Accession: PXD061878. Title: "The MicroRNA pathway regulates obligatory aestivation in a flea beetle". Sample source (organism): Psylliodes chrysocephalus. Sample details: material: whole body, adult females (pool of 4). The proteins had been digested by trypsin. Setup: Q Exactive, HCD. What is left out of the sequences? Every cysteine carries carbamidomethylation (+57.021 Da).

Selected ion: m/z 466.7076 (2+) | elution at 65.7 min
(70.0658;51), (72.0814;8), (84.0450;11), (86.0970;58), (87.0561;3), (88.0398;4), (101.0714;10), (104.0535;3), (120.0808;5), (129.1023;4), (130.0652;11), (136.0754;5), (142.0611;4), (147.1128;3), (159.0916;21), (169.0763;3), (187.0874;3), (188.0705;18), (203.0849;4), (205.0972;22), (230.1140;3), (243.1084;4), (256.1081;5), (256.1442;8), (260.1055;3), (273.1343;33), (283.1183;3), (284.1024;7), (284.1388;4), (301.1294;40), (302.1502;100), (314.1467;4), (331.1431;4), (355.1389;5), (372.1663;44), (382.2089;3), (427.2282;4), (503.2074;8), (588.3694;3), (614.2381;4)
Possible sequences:
1) NWAMQPW: 98%
Mods: none | Molecular formula: C44H57N11O10S | Calculated monoisotopic mass: 931.4011 Da | Precursor mass error: -0.4 ppm | Intensity explained: 71% | Backbone bonds with an ion: 5 of 6 | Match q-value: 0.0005 | Organism: Psylliodes chrysocephalus | Specificity: one end was not made by the enzyme | Order not fixed by the main ion series: N1-W2
Explained peaks: 70.0658 (imm P), 84.0450 (imm Q-NH3), 87.0561 (a1), 101.0714 (imm Q), 104.0535 (imm M), 159.0916 (imm W), 187.0874 (y1-H2O), 203.0849 (AM internal), 205.0972 (y1), 260.1055 (MQ internal), 273.1343 (a2), 283.1183 (b2-H2O), 284.1024 (b2-NH3), 284.1388 (y2-H2O), 301.1294 (b2), 302.1502 (y2), 331.1431 (AMQ internal), 355.1389 (b3-NH3), 372.1663 (b3), 503.2074 (b4), 614.2381 (b5-NH3)